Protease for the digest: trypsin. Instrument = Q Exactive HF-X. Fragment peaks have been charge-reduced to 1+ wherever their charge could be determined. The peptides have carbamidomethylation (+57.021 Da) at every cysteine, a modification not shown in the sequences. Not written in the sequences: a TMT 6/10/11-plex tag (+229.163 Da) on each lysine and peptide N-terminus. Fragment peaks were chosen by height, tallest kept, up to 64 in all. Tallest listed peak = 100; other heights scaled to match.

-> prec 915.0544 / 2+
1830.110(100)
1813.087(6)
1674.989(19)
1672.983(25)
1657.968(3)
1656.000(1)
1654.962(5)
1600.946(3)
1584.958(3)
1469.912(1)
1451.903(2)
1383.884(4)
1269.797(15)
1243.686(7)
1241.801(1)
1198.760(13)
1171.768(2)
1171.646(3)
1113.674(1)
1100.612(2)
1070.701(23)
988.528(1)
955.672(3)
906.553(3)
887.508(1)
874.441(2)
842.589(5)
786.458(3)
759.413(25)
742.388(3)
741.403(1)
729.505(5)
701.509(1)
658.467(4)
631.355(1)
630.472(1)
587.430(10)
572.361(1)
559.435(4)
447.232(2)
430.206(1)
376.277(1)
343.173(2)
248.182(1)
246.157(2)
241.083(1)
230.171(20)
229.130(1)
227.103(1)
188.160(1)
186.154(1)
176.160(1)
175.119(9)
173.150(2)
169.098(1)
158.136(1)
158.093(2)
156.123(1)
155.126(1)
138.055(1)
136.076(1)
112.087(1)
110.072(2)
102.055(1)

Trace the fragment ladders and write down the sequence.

Given a precursor m/z of 915.0544 and a charge of 2+, the neutral mass equals 1828.094 Da.

y series, C-terminal end first, starting from the mass of water plus a proton (19.018):
y1 175.119: +156.101 = R
y2 246.157: +71.038 = A
y4 447.232: +201.075 = a gap that could be N + S
y6 631.355: +184.123 = a gap that could be A + L/I
y7 759.413: +128.058 = Q
y8 874.441: +115.028 = D
y10 1100.612: +226.171 = possibly L/I + L/I
y11 1171.646: +71.034 = A
Gap from the last y ion to MH+: 657.46 = a gap that could be A + K(+229.16), after taking off the terminal +229.16

b-ion series, N-terminus onward, starting at 1.007 (a proton):
b1 587.430: +586.423 = K(+229.16) with the terminal +229.16
b2 658.467: +71.037 = A
b3 729.505: +71.038 = A
b4 842.589: +113.084 = L/I
b5 955.672: +113.083 = L/I
b6 1070.701: +115.029 = D
b7 1198.760: +128.059 = Q
b8 1269.797: +71.037 = A
b10 1469.912: +200.115 = a gap that could be L/I + S, or T + V
Subtract the last b ion from the whole peptide (MH+, less water): 341.18 = unidentified residues

The complement of y 447.232 lies 113.08 from b 1269.797: L/I
The complement of y 447.232 lies 87.04 from b 1469.912: S
The complement of y 246.157 lies 114.04 from b 1469.912: N

Matched to KAALLDQALSNAR, 1828.094 Da calc. Caveat: nothing in these steps tells L from I.

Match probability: 99%
Fragment assignments: 175.119: y1, 246.157: y2, 447.232: y4, 631.355: y6, 759.413: y7, 874.441: y8, 1100.612: y10, 1171.646: y11, 587.430: b1, 658.467: b2, 729.505: b3, 842.589: b4, 955.672: b5, 1070.701: b6, 1198.760: b7, 1269.797: b8, 1469.912: b10, 158.093: y1-NH3, 229.130: y2-NH3, 343.173: y3-NH3, 430.206: y4-NH3, 741.403: y7-H2O, 742.388: y7-NH3, 1451.903: b10-H2O, 559.435: a1, 630.472: a2, 701.509: a3, 1241.801: a8, 112.087: R-NH3 immonium, 230.171: whole tag